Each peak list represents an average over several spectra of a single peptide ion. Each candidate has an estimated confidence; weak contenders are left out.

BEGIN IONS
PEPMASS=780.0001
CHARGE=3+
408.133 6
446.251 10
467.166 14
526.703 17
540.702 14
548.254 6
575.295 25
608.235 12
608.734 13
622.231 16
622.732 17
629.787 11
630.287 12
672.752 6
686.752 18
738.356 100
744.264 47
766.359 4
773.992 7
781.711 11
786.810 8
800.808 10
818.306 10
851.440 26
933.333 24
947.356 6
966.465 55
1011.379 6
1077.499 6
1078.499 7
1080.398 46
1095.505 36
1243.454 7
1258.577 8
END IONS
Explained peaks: int(YED) 408.133, y4 446.251, b7++ 467.166, b8++ 540.702, y9++ 548.254, y5 575.295, b9++ 622.231, b9++ isotope 622.732, y10++ 629.787, y10++ isotope 630.287, b10++ 686.752, y6 738.356, b11++ 744.264, p-H2O+++ 773.992, b12++ 800.808, b6 818.306, y7 851.440, b7 933.333, y8 966.465, b15++ 1011.379, y9-H2O 1077.499, y9-H2O isotope 1078.499, b8 1080.398, y9 1095.505, b9 1243.454, y10 1258.577
Best hit: M[+15.9949]QEHFEDFYEDIYEELGK (confident, 99%)
Modified residues: oxidation on M1
Chemical formula: C105H144N22O37S
Calculated monoisotopic mass: 2336.9783 Da
Matched intensity: 88%
Backbone bonds with an ion: 10 of 17

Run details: The material is from Zea mays. Which fragmentation method? CID.